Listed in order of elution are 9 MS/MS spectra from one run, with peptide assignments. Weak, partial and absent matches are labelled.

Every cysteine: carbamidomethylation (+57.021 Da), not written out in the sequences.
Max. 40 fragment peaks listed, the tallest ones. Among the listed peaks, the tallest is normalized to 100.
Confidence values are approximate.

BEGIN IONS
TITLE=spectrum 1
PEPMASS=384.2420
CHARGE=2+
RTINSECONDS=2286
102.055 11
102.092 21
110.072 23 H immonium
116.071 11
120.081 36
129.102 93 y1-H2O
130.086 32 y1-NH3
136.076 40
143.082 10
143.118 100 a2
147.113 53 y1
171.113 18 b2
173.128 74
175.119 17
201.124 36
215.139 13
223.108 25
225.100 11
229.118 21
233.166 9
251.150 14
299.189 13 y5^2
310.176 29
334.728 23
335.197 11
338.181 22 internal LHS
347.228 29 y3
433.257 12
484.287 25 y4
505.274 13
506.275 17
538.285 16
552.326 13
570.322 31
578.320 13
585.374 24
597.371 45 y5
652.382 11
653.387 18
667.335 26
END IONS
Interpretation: GILHSIK - 65%

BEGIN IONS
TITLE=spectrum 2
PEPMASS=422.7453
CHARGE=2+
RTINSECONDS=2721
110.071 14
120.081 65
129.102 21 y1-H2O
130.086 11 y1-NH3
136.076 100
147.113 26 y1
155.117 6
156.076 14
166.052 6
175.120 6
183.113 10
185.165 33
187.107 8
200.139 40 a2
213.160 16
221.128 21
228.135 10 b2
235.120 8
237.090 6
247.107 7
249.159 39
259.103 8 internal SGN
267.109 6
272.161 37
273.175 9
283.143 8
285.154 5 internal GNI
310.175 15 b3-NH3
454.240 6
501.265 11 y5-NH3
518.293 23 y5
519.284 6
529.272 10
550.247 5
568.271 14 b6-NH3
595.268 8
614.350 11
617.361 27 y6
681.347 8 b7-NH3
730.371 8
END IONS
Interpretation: NLVSGNIK - 55%; else INVNGSLK - 5%

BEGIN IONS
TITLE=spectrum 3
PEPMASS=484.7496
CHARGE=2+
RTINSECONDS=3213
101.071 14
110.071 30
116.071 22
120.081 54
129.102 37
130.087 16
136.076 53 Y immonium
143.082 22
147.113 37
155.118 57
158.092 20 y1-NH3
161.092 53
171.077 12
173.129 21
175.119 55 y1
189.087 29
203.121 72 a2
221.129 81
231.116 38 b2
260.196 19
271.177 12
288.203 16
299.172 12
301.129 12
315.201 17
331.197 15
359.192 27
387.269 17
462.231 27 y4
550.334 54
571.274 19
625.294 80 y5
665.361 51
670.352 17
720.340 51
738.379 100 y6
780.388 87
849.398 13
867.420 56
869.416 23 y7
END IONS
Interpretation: VMIYSAER - 95%
Monoisotopic mass: 967.4797 Da | Stretches of unproven order: S5-E7

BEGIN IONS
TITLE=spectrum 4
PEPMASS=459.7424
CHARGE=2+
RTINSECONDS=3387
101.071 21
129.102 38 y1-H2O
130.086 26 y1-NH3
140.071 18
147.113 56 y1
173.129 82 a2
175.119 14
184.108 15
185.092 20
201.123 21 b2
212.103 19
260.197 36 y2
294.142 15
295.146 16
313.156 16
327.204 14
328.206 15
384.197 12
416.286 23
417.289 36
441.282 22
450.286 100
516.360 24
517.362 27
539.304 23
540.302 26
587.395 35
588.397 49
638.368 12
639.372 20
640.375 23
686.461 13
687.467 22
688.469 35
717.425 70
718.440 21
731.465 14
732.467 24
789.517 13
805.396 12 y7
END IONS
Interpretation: LSDEDVLK - 75%

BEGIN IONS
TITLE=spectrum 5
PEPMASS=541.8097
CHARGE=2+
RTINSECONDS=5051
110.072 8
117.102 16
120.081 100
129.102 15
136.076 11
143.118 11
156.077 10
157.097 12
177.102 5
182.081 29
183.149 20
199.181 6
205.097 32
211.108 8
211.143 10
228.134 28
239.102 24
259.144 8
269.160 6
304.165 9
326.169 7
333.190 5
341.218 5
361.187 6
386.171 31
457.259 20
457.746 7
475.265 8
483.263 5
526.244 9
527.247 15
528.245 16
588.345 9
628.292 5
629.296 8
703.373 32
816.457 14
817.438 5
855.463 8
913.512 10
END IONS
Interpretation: not identified

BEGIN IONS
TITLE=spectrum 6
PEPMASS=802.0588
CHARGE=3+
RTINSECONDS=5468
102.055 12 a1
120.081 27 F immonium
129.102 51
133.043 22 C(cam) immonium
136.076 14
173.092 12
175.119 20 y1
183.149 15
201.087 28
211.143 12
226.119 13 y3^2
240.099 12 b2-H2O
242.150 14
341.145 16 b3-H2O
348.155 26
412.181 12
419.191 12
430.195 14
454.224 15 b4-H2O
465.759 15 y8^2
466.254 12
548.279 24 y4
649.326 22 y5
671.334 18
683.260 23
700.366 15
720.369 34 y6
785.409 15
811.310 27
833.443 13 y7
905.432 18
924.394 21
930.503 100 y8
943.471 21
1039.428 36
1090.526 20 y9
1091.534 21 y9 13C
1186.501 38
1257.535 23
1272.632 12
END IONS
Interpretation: EQTLKPQLESCCPLATPFER - 90%
Monoisotopic mass: 2403.1563 Da | Stretches of unproven order: E1-C11, F18-E19

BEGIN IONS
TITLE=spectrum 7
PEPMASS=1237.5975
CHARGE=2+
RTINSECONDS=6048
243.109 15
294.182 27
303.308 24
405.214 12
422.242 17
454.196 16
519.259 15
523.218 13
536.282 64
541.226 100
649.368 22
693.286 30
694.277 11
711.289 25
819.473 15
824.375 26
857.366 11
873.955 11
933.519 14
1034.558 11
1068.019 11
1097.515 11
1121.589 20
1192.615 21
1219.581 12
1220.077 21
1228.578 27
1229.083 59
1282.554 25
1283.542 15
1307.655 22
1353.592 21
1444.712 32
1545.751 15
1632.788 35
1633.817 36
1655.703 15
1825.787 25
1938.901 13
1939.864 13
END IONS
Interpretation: no reliable match

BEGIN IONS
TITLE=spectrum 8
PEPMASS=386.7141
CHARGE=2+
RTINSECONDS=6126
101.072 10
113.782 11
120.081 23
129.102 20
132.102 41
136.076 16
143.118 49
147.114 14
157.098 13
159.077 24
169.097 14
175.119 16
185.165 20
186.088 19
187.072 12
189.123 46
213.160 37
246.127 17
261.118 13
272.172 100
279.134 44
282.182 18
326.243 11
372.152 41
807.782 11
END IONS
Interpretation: unidentified

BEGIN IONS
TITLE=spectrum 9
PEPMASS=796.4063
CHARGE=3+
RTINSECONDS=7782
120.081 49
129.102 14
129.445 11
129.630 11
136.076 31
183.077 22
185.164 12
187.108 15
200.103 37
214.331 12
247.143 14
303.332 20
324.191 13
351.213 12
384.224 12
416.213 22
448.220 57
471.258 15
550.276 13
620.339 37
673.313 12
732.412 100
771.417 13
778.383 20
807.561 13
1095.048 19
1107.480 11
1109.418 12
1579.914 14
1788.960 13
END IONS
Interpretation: no reliable match

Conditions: The digest was prepared with trypsin. Fragmentation was done with HCD.